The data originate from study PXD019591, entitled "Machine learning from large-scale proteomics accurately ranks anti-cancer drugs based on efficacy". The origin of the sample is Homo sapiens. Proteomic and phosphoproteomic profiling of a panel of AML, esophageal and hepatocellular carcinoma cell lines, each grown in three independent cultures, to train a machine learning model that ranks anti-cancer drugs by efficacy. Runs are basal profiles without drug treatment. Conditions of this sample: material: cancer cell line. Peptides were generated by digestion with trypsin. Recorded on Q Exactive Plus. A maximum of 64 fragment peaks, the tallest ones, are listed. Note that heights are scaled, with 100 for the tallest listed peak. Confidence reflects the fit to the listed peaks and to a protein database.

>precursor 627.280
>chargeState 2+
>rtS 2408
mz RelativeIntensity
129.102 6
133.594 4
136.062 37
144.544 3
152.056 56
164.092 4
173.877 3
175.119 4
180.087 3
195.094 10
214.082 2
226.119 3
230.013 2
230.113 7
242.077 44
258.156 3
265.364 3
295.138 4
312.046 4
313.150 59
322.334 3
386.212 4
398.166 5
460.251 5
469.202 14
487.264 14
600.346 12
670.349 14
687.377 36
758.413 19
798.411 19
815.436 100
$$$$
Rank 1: DS(ph)GVGASLTRPN
Reliability: 0.99
Mods: phosphorylation on S2
Molecular formula: C47H81N16O22P
Matched intensity: 58%
Bonds covered: 7 of 11
Taxon: Homo sapiens
Specificity: one end was not made by the enzyme
Residues whose order the peaks leave open: D1-V4, P11-N12
Explained peaks: 815.436 -> y8 | 242.077 -> b3-H3PO4 | 687.377 -> y6 | 758.413 -> y7 | 798.411 -> y8-NH3 | 487.264 -> y4 | 469.202 -> b6-H3PO4 | 670.349 -> y6-NH3 | 600.346 -> y5 | 230.113 -> y2 | 398.166 -> b5-H3PO4 | 386.212 -> y3 | 258.156 -> int TR